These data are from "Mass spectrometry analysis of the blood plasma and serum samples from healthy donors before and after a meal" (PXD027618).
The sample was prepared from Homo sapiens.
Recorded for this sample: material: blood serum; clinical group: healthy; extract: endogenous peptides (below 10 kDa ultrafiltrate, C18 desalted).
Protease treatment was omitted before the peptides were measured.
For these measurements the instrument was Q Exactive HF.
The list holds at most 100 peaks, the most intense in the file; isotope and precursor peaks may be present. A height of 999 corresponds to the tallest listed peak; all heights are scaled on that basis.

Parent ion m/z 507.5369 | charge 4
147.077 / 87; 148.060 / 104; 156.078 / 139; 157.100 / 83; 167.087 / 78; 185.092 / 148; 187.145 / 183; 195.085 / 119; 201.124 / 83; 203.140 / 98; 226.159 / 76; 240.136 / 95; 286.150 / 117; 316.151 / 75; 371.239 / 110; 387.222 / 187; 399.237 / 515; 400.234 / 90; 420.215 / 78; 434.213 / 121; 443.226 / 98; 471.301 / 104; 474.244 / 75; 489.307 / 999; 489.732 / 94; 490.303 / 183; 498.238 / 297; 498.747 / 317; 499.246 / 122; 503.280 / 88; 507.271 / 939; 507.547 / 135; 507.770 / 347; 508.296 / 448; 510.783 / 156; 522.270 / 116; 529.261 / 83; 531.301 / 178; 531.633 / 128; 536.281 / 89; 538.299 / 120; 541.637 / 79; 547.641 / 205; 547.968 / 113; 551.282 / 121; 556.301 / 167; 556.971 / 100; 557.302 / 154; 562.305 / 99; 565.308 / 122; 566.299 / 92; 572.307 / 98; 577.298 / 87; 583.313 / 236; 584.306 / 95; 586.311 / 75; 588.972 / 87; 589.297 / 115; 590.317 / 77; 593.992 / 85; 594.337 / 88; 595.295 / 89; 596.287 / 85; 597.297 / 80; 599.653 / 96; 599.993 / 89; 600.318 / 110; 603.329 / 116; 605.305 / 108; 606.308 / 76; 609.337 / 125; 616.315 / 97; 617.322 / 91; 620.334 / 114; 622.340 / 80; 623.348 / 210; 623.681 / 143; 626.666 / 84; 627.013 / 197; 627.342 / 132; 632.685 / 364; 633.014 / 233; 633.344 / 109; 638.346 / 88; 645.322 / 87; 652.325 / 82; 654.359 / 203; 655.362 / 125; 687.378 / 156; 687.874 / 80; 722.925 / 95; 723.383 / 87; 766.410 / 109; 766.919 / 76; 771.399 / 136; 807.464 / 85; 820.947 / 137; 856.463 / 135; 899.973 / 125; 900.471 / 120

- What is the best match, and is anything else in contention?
  RELPSAVSRDKSSKVPSAL [almost certain]

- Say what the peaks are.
    203.14 y2
  240.14 b4-NH3++
  286.15 b2
  371.24 a3
  387.22 y4
  399.24 b3
  503.28 precursor-NH3++++
  547.64 b15+++
  556.30 b10++
  565.31 b5-H2O
  566.30 b5-NH3
  583.31 b5
  594.34 y11++
  620.33 b11++
  632.69 b18+++
  633.01 b18+++ isotope
  633.34 b18+++ 2nd isotope
  654.36 b6
  655.36 b6 isotope
  687.38 y13++
  687.87 y13++ isotope
  766.41 y15++
  820.95 b15++

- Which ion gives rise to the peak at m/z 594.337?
  At m/z 594.337: y11++, corresponding to the last 11 residues (RDKSSKVPSAL), charge 2+.

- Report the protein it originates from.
  Dynamin-1-like protein (DNM1L, O00429), residues 522 to 540.